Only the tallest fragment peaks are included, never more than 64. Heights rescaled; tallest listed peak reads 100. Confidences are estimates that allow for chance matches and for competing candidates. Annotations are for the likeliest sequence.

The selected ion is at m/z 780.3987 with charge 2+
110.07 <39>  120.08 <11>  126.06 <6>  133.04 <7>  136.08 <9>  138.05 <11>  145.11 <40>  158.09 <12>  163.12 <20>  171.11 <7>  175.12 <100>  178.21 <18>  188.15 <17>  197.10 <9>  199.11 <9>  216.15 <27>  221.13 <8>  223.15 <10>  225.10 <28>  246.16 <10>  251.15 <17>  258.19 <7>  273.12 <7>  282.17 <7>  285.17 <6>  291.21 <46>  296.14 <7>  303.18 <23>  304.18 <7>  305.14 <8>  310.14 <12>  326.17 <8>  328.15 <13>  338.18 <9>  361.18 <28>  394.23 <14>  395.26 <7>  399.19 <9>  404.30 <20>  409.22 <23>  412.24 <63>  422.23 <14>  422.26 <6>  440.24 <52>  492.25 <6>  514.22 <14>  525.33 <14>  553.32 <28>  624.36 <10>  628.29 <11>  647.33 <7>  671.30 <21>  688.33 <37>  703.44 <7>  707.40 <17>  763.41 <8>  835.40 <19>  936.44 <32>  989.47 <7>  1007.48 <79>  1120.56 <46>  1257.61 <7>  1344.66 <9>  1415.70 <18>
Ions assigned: 175.12 -> y1 +R | 361.18 -> y3 +AD | 688.33 -> y6 +PTE | 835.40 -> y7 +F | 936.44 -> y8 +T | 1007.48 -> y9 +A | 1120.56 -> y10 +L | 1344.66 -> y12 +SH | 216.15 -> b1 +[iTRAQ4plex]-A | 303.18 -> b2 +S | 440.24 -> b3 +H | 553.32 -> b4 +L | 624.36 -> b5 +A | 158.09 -> y1-NH3 | 273.12 -> y2-NH3 | 671.30 -> y6-NH3 | 989.47 -> y9-H2O | 285.17 -> b2-H2O | 422.23 -> b3-H2O | 707.40 -> b6-H2O | 188.15 -> a1 | 412.24 -> a3 | 525.33 -> a4 | 171.11 -> int PT-CO | 197.10 -> int SH-CO | 199.11 -> int PT | 223.15 -> int HL-CO | 225.10 -> int SH | 251.15 -> int HL | 310.14 -> int PTE-H2O | 328.15 -> int PTE | 338.18 -> int SHL | 399.19 -> int PTEA | 409.22 -> int SHLA | 514.22 -> int PTEAD | 110.07 -> H immonium | 120.08 -> F immonium | 145.11 -> tag ion
Peptide candidates: {"[iTRAQ4plex]-ASHLATFPTEADR": 0.99}
Elemental formula: C65[13C]3H106N19[15N]O22 | Monoisotopic mass: 1558.7862 Da | Explained intensity: 76% | Cleavages seen: 9 of 12 | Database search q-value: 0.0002 | Species: Mus musculus | Termini: one end was not made by the enzyme

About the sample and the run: organism=Mus musculus. Proteins were proteolysed with trypsin. These spectra were measured on Q Exactive.